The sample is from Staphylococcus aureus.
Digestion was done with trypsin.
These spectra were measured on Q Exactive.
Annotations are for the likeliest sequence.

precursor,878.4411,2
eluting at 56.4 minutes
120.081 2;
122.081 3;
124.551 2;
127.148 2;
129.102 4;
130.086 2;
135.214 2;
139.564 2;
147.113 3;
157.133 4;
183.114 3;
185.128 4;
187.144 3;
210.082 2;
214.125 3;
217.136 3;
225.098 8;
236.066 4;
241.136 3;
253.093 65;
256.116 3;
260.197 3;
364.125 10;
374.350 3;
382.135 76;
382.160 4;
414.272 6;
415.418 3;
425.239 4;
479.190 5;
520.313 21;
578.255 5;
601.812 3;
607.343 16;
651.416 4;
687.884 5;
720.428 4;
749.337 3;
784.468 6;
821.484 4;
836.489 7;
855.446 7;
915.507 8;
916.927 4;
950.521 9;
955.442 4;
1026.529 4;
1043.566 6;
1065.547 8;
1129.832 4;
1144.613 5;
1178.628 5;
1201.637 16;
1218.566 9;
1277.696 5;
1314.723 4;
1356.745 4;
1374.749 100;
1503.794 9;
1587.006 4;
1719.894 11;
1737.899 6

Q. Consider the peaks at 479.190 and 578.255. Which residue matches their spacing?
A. A difference of 99.065 is observed; it matches valine (V), residue mass 99.068.

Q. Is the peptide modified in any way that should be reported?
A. No modifications to list.

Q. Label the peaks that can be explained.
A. y1-H2O at 129.10, y1-NH3 at 130.09, y1 at 147.11, a2 at 225.10, b2 at 253.09, y2 at 260.20, b3-H2O at 364.13, b3 at 382.14, int(PVLD) at 425.24, b4 at 479.19, y4 at 520.31, b5 at 578.26, y5 at 607.34, y12++ at 687.88, y6 at 720.43, y7 at 821.48, y8 at 950.52, y9 at 1065.55, y10 at 1178.63, b11-H2O at 1218.57, y11 at 1277.70, y12-H2O at 1356.75, y12 at 1374.75, y13 at 1503.79

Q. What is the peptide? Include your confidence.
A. DHEPVLDETISPYLK [99%]

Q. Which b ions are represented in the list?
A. b2, b3, b4 and b5.

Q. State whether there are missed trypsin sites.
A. There are none.

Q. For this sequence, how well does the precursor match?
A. Computed m/z 878.4436, giving -2.9 ppm error.

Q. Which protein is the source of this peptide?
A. Transcription antitermination protein NusB (nusB, P65577), residues 54 to 68.